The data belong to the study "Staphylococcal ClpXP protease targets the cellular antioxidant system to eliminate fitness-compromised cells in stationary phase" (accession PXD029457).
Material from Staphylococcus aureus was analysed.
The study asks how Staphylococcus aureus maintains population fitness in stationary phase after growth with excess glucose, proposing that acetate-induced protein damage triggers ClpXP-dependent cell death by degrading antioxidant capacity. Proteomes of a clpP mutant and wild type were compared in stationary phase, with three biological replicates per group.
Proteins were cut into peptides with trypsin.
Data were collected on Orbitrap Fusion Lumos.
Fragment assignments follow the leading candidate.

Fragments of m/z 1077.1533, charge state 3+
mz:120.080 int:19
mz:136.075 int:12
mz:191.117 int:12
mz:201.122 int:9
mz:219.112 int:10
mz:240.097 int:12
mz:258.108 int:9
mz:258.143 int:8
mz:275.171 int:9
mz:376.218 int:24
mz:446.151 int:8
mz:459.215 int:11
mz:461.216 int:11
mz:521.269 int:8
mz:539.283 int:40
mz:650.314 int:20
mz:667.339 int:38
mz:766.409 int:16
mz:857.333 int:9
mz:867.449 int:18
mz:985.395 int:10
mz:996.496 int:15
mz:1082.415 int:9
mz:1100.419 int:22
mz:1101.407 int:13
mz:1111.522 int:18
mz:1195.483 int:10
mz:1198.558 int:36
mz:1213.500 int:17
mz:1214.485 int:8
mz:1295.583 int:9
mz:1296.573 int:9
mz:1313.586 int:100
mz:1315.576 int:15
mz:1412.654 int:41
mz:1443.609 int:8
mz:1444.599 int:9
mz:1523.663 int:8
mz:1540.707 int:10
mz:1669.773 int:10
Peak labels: 120.080: Imm-F, 136.075: Imm-Y, 191.117: a2, 201.122: int(TV), 219.112: b2, 240.097: int(EQ-H2O), 258.108: int(EQ), 258.143: y2-NH3, 275.171: y2, 376.218: y3, 446.151: int(SDQD), 521.269: y4-H2O, 539.283: y4, 650.314: y5-NH3, 667.339: y5, 766.409: y6, 857.333: b8, 867.449: y7, 985.395: b9, 996.496: y8, 1082.415: b10-H2O, 1100.419: b10, 1111.522: y9, 1195.483: b11-H2O, 1198.558: y10, 1213.500: b11, 1295.583: y11-H2O, 1296.573: y11-NH3, 1313.586: y11, 1412.654: y12, 1443.609: b13-H2O, 1444.599: b13-NH3, 1523.663: y13-NH3, 1540.707: y13, 1669.773: y14
Likeliest peptide: AFYDSASDQDIFTVEQVDSDETVQYTQK (confidence 99%)
PTMs: none; Elemental formula: C140H205N33O55; Theoretical neutral mass: 3228.4259 Da; Precursor mass error: +3.8 ppm; Share of listed intensity explained: 92%; Backbone bonds with an ion: 18 of 27; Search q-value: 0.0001